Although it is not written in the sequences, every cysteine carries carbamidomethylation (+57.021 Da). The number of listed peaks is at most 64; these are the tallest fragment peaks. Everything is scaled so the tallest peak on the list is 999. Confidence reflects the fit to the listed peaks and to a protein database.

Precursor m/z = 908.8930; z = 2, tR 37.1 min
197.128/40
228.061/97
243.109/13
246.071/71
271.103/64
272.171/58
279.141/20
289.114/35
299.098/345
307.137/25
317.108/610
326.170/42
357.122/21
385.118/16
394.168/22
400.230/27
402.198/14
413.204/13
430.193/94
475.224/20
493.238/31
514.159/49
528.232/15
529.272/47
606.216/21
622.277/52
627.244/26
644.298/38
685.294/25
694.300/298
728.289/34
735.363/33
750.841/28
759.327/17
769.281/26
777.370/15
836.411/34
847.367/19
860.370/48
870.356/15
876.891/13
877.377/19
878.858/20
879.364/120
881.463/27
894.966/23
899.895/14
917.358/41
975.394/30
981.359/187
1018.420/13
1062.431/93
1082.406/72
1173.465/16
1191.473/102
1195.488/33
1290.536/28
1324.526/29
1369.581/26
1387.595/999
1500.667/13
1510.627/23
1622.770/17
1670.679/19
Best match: [+43.0058]-DSAIPVESDTDDEGAPR (0.99)
Modifications: carbamylation on the N-terminus
Formula: C72H113N21O34
Precursor mass error: -2.4 ppm
Intensity explained: 73%
Bond coverage: 13 of 16
Protein: 60S ribosomal export protein NMD3 (NMD3, Q96D46)
Species: Homo sapiens
Residues the ladder does not order: D1-S2, G14-A15, P16-R17
Marked peaks: {"197.128": "int. PV", "228.061": "b2-18", "246.071": "b2", "272.171": "y2", "289.114": "a3", "299.098": "b3-18", "317.108": "b3", "326.170": "int. PVE", "400.230": "y4", "402.198": "a4", "413.204": "int. PVES", "430.193": "b4", "528.232": "int. PVESD", "529.272": "y5", "644.298": "y6", "685.294": "y13-18(2+)", "694.300": "y13(2+)", "750.841": "y14(2+)", "759.327": "y7", "860.370": "y8", "899.895": "parent-18(2+)", "975.394": "y9", "1062.431": "y10", "1173.465": "y11-18", "1191.473": "y11", "1290.536": "y12", "1369.581": "y13-18", "1387.595": "y13", "1500.667": "y14"}

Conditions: Sample species: Homo sapiens. Experimental condition: strain: BT-474; material: cultured breast cancer cells; extract: full proteome, hydrophilic strong anion exchange fractionation; fraction: 21. The digestion used trypsin. Tandem mass spectra were obtained by HCD.